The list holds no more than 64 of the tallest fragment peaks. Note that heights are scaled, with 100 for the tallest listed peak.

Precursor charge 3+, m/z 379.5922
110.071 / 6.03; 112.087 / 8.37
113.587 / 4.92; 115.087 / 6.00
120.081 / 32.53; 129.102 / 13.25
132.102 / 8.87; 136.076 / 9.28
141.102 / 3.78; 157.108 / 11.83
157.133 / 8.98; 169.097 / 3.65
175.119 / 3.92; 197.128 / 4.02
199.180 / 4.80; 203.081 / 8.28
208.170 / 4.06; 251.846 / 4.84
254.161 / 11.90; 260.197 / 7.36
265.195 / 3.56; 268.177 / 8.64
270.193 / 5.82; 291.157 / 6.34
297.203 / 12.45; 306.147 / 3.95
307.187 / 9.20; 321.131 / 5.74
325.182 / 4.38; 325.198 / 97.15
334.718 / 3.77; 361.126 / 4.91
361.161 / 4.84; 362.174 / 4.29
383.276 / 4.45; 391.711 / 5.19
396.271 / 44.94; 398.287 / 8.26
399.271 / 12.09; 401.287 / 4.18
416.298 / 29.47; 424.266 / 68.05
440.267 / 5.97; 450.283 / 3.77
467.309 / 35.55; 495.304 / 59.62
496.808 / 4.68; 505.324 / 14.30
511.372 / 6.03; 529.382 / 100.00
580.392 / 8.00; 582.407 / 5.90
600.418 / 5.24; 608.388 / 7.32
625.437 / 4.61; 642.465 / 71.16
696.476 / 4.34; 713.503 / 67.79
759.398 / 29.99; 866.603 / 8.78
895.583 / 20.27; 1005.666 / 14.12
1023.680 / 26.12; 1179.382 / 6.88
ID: RPAVALIRKL, very strong
PTMs: none | Monoisotopic mass: 1135.7553 Da | Error: -0.5 ppm | Explained intensity: 70%
Annotated peaks: 132.102 -> y1, 260.197 -> y2, 416.298 -> y3, 529.382 -> y4, 265.195 -> y4 2+, 642.465 -> y5, 713.503 -> y6, 254.161 -> b2, 325.198 -> b3, 424.266 -> b4, 495.304 -> b5, 608.388 -> b6, 1005.666 -> b9, 398.287 -> y3-H2O, 399.271 -> y3-NH3, 511.372 -> y4-H2O, 625.437 -> y5-NH3, 696.476 -> y6-NH3, 307.187 -> b3-H2O, 297.203 -> a3, 396.271 -> a4, 467.309 -> a5, 580.392 -> a6, 141.102 -> internal PA-CO, 169.097 -> internal PA, 270.193 -> internal IR, 383.276 -> internal LIR, 112.087 -> immonium R-NH3

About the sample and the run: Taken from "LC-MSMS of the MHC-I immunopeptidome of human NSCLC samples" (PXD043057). The sample derives from Homo sapiens. Sample conditions: material: lung tumor tissue; clinical group: non-small cell lung carcinoma; extract: MHC class I immunoprecipitation (W6/32), eluted peptides. Digestion enzyme: none used. Spectrometer: orbitrap.